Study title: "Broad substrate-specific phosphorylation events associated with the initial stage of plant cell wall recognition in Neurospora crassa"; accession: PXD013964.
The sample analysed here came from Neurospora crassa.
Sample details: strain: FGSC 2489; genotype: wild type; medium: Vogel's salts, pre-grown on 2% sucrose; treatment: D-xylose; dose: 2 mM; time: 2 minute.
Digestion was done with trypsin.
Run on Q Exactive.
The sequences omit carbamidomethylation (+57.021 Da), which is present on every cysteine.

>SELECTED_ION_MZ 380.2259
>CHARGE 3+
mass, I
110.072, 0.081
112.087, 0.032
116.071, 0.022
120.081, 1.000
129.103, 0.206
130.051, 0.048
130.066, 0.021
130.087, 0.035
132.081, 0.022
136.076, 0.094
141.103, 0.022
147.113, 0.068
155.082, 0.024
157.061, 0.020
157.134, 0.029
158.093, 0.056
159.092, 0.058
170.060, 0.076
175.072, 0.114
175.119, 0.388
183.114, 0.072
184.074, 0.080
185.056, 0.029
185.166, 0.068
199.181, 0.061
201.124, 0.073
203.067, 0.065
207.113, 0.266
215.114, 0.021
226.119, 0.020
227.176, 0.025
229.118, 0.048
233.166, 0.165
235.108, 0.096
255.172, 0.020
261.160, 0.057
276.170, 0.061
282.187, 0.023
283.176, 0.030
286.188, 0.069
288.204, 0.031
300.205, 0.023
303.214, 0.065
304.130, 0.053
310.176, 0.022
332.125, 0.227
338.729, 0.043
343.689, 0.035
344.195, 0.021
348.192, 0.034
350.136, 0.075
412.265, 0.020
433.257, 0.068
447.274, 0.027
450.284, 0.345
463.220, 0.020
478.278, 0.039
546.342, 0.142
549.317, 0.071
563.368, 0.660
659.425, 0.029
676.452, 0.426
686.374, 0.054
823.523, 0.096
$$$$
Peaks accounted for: 112.087 -> Imm-R-NH3, 120.081 -> Imm-F, 158.093 -> y1-NH3, 175.072 -> internal-DS-CO, 175.119 -> y1, 185.056 -> internal-DS-H2O, 199.181 -> internal-II-CO, 201.124 -> a2, 203.067 -> internal-DS, 207.113 -> internal-SF-CO, 227.176 -> internal-II, 229.118 -> b2, 233.166 -> internal-FI-CO, 235.108 -> internal-SF, 261.160 -> internal-FI, 276.170 -> internal-FK, 282.187 -> y4++, 286.188 -> y2-NH3, 303.214 -> y2, 332.125 -> internal-DSF-H2O, 338.729 -> y5++, 348.192 -> internal-SFI, 350.136 -> internal-DSF, 412.265 -> y6++, 433.257 -> y3-NH3, 450.284 -> y3, 463.220 -> b4, 546.342 -> y4-NH3, 563.368 -> y4, 659.425 -> y5-NH3, 676.452 -> y5, 823.523 -> y6
Top hit: IDSFIIFKR - high, 99%
Chemical formula: C55H87N13O13 | Monoisotopic mass: 1137.6546 Da | Precursor mass error: +1.1 ppm | Share of listed intensity explained: 76% | Bond coverage: 7 of 8 | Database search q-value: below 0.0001 | Protein's organism: Neurospora crassa